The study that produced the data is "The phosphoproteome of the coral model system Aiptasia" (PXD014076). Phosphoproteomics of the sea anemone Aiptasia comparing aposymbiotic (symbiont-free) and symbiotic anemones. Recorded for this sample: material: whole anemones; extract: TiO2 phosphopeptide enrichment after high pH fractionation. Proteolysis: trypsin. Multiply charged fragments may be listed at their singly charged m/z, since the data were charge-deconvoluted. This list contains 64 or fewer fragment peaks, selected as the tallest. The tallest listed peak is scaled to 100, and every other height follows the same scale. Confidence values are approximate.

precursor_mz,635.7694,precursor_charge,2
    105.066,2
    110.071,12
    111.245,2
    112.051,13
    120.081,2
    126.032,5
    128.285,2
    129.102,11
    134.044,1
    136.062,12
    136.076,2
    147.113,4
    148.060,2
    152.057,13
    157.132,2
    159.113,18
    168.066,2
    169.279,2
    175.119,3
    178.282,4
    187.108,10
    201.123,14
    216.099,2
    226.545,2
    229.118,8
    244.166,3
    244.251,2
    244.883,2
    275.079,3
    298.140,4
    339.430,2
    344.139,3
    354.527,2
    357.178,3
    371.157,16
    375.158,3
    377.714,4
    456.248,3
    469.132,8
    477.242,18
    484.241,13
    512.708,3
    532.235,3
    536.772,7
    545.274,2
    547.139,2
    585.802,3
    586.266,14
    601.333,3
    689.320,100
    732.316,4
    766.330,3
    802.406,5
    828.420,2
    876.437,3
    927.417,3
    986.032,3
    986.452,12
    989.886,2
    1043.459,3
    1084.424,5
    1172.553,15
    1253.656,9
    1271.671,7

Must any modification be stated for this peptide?
Yes, the peptide has phosphorylation on S3.

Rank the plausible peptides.
SVS[+79.9663]DLPDSSQR
Probability: 99%
Competing matches: nothing close

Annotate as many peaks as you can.
  159.113 a2
  175.119 y1
  187.108 b2
  201.123 internal-DL-CO
  216.099 internal-SQ
  229.118 internal-DL
  371.157 b4-H3PO4
  469.132 b4
  477.242 y4
  484.241 b5-H3PO4
  689.320 y6
  802.406 y7
  986.452 y9-H3PO4
  1084.424 y9